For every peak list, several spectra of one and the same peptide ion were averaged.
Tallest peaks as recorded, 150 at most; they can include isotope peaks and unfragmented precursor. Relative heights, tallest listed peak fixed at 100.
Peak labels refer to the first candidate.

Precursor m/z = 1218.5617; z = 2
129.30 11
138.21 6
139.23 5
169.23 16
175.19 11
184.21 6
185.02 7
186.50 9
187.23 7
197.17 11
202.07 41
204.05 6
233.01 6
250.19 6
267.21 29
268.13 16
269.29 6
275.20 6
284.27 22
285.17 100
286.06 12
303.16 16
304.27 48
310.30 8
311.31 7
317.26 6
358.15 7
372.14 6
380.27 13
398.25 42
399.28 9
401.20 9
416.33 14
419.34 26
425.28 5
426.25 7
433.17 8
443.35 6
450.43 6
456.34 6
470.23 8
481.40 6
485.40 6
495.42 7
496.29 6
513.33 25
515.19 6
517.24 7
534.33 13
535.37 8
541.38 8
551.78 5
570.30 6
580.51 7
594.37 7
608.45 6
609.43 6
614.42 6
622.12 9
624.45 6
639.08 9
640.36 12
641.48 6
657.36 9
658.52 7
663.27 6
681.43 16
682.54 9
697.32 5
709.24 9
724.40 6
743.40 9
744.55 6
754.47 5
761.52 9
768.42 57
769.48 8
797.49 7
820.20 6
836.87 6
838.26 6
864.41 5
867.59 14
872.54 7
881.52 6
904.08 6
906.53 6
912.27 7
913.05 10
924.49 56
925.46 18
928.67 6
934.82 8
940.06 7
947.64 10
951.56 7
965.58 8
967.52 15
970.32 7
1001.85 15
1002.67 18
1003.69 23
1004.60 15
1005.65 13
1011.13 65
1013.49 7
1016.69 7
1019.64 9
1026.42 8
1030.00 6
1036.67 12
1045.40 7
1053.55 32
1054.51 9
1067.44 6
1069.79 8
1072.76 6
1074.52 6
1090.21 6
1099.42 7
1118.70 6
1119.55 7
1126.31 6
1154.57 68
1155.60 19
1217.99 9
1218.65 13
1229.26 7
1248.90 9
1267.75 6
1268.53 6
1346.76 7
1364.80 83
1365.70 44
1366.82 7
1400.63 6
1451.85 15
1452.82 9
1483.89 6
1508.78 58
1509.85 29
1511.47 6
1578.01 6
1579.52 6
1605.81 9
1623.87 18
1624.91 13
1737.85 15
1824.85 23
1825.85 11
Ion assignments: 175.19 [y_1 +R]; 304.27 [y_2 +E]; 419.34 [y_3 +D]; 534.33 [y_4 +D]; 768.42 [y_6 +SF]; 867.59 [y_7 +V]; 924.49 [y_8 +G]; 1053.55 [y_9 +E]; 1154.57 [y_10 +T]; 1267.75 [y_11 +I]; 1364.80 [y_12 +P]; 1451.85 [y_13 +S]; 1508.78 [y_14 +G]; 1623.87 [y_15 +N(deam)]; 1737.85 [y_16 +N]; 1824.85 [y_17 +S]; 913.05 [y_17²⁺]; 1011.13 [y_19²⁺ +PV]; 202.07 [b_2 +NS]; 303.16 [b_3 +T]; 416.33 [b_4 +L]; 513.33 [b_5 +P]; 928.67 [b_9]; 401.20 [y_3-H2O]; 517.24 [y_4-NH3]; 663.27 [y_5-H2O]; 906.53 [y_8-H2O]; 1346.76 [y_12-H2O]; 1605.81 [y_15-H2O]; 184.21 [b_2-H2O]; 285.17 [b_3-H2O]; 398.25 [b_4-H2O]; 495.42 [b_5-H2O]; 594.37 [b_6-H2O]; 967.52 [b_10-H2O]; 275.20 [a_3]; 485.40 [a_5]; 681.43 [b_7-H2O or y_5]; 769.48 [y_6 isotope]; 925.46 [y_8 isotope]; 1054.51 [y_9 isotope]; 1155.60 [y_10 isotope]; 1365.70 [y_12 isotope]; 1452.82 [y_13 isotope]; 1509.85 [y_14 isotope]; 1624.91 [y_15 isotope]; 1825.85 [y_17 isotope]
Suggested sequence: NSTLPVSNN(deam)GSPITEGVSFDDER
Match confidence: 0.95
Alternative assignments: none
PTMs: deamidation on N9
Intensity explained: 57%
Bond coverage: 20 of 22
Order not shown by the fragments: N1-S2, S18-F19

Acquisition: Species of origin: Zea mays. Tandem mass spectra were obtained by HCD. Fragment masses are of low resolution, good to about 0.5 m/z.